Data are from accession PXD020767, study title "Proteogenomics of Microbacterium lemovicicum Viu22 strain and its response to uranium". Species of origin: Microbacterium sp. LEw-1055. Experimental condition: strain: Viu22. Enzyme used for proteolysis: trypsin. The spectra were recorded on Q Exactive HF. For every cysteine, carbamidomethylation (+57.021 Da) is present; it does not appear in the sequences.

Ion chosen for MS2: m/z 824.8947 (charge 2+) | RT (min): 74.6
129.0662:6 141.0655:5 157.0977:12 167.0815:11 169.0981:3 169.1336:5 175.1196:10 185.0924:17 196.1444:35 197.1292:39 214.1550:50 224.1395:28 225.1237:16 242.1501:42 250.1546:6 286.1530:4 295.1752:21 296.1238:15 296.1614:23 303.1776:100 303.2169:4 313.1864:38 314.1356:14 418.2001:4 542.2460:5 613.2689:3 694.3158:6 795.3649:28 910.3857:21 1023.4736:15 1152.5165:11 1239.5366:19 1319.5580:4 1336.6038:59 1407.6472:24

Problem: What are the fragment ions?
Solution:
175.1196 y1
303.1776 y2
418.2001 y3
694.3158 y5
795.3649 y6
910.3857 y7
1023.4736 y8
1152.5165 y9
1239.5366 y10
1336.6038 y11
1407.6472 y12
242.1501 b2
313.1864 b3
286.1530 y2-NH3
1319.5580 y11-NH3
224.1395 b2-H2O
225.1237 b2-NH3
295.1752 b3-H2O
296.1614 b3-NH3
214.1550 a2
157.0977 internal-PS-CO
167.0815 internal-PS-H2O
169.0981 internal-AP
185.0924 internal-PS
296.1238 internal-PSE-H2O
314.1356 internal-PSE
542.2460 internal-PSELD

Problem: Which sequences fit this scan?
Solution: QLAPSELDTFEDQR (0.99)

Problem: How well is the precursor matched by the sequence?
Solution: The m/z calculates to 824.8943, so the error is +0.5 ppm.

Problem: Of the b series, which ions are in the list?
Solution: b2 and b3.